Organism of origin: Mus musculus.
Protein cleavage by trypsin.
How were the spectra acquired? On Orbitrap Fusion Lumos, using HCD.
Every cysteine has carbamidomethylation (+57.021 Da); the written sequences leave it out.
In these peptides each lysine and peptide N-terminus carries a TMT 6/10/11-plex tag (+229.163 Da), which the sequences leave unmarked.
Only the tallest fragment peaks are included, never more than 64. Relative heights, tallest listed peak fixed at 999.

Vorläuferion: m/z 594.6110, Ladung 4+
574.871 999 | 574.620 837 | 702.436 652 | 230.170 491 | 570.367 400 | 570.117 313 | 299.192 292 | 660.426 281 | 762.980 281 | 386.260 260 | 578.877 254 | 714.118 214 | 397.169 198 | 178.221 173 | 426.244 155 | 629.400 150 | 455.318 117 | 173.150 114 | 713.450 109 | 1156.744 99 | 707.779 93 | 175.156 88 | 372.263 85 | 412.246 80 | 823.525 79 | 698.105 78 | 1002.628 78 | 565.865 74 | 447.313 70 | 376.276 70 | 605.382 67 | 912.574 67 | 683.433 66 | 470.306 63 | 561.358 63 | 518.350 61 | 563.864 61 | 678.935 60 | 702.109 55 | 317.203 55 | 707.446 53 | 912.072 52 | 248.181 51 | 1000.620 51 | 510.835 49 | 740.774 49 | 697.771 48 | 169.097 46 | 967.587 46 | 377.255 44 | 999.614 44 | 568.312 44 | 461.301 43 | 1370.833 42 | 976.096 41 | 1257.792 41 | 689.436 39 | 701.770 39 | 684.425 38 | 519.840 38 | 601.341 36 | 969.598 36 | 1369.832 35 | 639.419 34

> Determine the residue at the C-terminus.
Lysine, written K.

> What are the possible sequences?
S(+79.97)PKPAVTPKPSAAK (0.99)

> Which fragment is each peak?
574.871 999 n/a | 574.620 837 n/a | 702.436 652 y5 | 230.170 491 tag ion | 570.367 400 y7-NH3²⁺ | 570.117 313 prec-H3PO4⁴⁺ | 299.192 292 n/a | 660.426 281 y13³⁺ | 762.980 281 y11²⁺ | 386.260 260 n/a | 578.877 254 y7²⁺ | 714.118 214 n/a | 397.169 198 b1 | 178.221 173 n/a | 426.244 155 b3²⁺ | 629.400 150 y8²⁺ | 455.318 117 int(PK) | 173.150 114 n/a | 713.450 109 n/a | 1156.744 99 y7 | 707.779 93 n/a | 175.156 88 n/a | 372.263 85 n/a | 412.246 80 n/a | 823.525 79 int(PKPAVT) | 698.105 78 n/a | 1002.628 78 n/a | 565.865 74 n/a | 447.313 70 y2 | 376.276 70 y1 | 605.382 67 y4 | 912.574 67 n/a | 683.433 66 n/a | 470.306 63 n/a | 561.358 63 b7-H3PO4²⁺ | 518.350 61 y3 | 563.864 61 n/a | 678.935 60 y9²⁺ | 702.109 55 n/a | 317.203 55 n/a | 707.446 53 n/a | 912.072 52 n/a | 248.181 51 n/a | 1000.620 51 n/a | 510.835 49 b6-H3PO4²⁺ | 740.774 49 n/a | 697.771 48 n/a | 169.097 46 int(PA) | 967.587 46 n/a | 377.255 44 b3-H3PO4²⁺ | 999.614 44 n/a | 568.312 44 n/a | 461.301 43 b5-H3PO4²⁺ | 1370.833 42 n/a | 976.096 41 n/a | 1257.792 41 y8 | 689.436 39 n/a | 701.770 39 n/a | 684.425 38 y5-H2O | 519.840 38 n/a | 601.341 36 b7-H2O²⁺ | 969.598 36 n/a | 1369.832 35 n/a | 639.419 34 n/a

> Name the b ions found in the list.
b1 and b3.